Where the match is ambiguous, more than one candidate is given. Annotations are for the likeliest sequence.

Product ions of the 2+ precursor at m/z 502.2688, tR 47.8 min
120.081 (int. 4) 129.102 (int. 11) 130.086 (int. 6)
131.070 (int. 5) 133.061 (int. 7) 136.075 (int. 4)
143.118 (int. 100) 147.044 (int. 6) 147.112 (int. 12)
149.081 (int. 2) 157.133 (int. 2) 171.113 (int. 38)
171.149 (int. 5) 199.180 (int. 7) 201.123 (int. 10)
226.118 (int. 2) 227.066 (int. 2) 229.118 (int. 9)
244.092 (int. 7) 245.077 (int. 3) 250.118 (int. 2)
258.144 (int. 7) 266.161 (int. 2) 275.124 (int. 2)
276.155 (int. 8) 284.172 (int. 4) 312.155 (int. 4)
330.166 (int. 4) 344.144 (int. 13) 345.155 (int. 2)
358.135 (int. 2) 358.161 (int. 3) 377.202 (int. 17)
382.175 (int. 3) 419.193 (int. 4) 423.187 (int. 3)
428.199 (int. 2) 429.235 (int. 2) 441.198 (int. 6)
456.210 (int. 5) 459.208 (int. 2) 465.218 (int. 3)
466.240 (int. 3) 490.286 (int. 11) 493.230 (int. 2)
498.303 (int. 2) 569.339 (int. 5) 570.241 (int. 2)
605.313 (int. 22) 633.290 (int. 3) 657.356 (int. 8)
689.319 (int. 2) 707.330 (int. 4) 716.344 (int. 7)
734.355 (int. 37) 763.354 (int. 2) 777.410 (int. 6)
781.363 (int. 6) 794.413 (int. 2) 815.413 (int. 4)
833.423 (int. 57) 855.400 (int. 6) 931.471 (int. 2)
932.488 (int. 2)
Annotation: 147.112 is y1 +K | 276.155 is y2 +E | 377.202 is y3 +T | 490.286 is y4 +L | 605.313 is y5 +D | 734.355 is y6 +E | 833.423 is y7 +V | 932.488 is y8 +V | 171.113 is b2 +AV | 129.102 is y1-H2O | 130.086 is y1-NH3 | 258.144 is y2-H2O | 716.344 is y6-H2O | 815.413 is y7-H2O | 143.118 is a2 | 201.123 is internal VE-CO | 227.066 is internal ED-H2O | 229.118 is internal VE | 245.077 is internal ED | 312.155 is internal DLT-H2O | 330.166 is internal DLT | 344.144 is internal VED | 358.161 is internal EDL | 459.208 is internal EDLT
Peptide matches:
1. AVVEDLTEK: 99%
Elemental formula: C43H74N10O17 | Bonds covered: 8 of 8 | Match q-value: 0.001 | Protein: Uncharacterized protein (AXG93_2381s1380, A0A176VQ56) | Precursor neutral mass: 1002.523 Da | Peptide ends: one end was not made by the enzyme | Order taken from the database: none

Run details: Source organism: Marchantia polymorpha. Protease: trypsin. Note that the data were acquired on Orbitrap Exploris 480 with HCD fragmentation.